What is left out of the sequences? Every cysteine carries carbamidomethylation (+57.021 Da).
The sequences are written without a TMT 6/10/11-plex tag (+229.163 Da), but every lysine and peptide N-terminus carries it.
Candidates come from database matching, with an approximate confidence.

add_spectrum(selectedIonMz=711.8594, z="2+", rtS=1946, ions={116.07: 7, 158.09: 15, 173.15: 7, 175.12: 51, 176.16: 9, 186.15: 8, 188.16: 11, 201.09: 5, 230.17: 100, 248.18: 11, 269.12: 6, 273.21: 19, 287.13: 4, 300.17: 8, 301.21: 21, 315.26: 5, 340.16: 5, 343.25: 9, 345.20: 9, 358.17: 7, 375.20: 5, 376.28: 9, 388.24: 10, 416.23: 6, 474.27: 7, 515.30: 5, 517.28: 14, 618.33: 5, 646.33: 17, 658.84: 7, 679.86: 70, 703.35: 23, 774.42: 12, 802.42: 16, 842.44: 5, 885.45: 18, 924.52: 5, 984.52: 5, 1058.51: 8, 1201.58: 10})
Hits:
  ASEEGVM(+15.99)VAER (0.99)
Mods: oxidation on M7; Precursor error: +1.3 ppm; Intensity explained: 75%; Cleavages seen: 9 of 10; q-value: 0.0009; Residues the ladder does not order: A9-E10
Annotated peaks: intact tag at 230.17; precursor-64^2+ at 679.86; y1 at 175.12; b5 at 703.35; b1 at 301.21; a1 at 273.21; b7-64 at 885.45; b4 at 646.33; b6 at 802.42; y1-17 at 158.09; b3 at 517.28; a6 at 774.42; b2 at 388.24; y10-64 at 1058.51; y3-17 at 358.17; y4 at 474.27; b8-64 at 984.52; a4 at 618.33; y3 at 375.20; y8-64 at 842.44; y2-17 at 287.13

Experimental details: Proteins were subjected to digestion with trypsin. The peptide ions were fragmented by HCD; the mass spectrometer was Q Exactive HF.